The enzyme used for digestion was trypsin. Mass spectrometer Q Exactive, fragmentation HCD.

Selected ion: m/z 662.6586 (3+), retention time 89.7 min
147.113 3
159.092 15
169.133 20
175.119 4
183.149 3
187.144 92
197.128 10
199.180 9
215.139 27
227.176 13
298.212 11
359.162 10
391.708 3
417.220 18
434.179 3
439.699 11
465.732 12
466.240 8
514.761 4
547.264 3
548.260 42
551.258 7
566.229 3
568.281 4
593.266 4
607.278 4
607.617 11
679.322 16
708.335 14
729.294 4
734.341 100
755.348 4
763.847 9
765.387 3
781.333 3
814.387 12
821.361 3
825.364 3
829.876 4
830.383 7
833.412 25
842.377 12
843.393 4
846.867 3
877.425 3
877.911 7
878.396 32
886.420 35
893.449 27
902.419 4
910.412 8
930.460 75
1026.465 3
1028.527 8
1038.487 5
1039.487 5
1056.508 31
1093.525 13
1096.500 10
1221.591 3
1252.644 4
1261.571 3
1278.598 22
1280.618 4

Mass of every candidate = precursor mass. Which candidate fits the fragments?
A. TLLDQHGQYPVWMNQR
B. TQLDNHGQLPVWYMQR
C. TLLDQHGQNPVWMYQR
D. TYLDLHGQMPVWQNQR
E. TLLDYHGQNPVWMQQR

A, which is TLLDQHGQYPVWMNQR. Ion matches (b and y): 19 for A, 1 for B, 12 for C, 2 for D and 4 for E.

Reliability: firm
Explained peaks: [(734.341, "y5"), (187.144, "a2"), (930.460, "y7"), (548.260, "y4"), (886.420, "y14^2"), (1056.508, "b9"), (893.449, "b8"), (215.139, "b2"), (833.412, "y6"), (1278.598, "y10"), (417.220, "y3"), (159.092, "immonium W"), (708.335, "y11^2"), (1093.525, "y8"), (227.176, "int. LL"), (465.732, "y7^2"), (197.128, "b2-H2O"), (359.162, "y5-NH3^2"), (199.180, "int. LL-CO"), (763.847, "y12-NH3^2"), (877.911, "y14-NH3^2"), (830.383, "y13^2 M+1"), (1039.487, "b9-NH3"), (1038.487, "b9-H2O"), (1252.644, "b11"), (175.119, "y1"), (568.281, "b10-H2O^2"), (829.876, "y13^2"), (1261.571, "y10-NH3"), (821.361, "y13-NH3^2"), (877.425, "y14-H2O^2"), (547.264, "y8^2"), (765.387, "b7"), (1221.591, "y9")]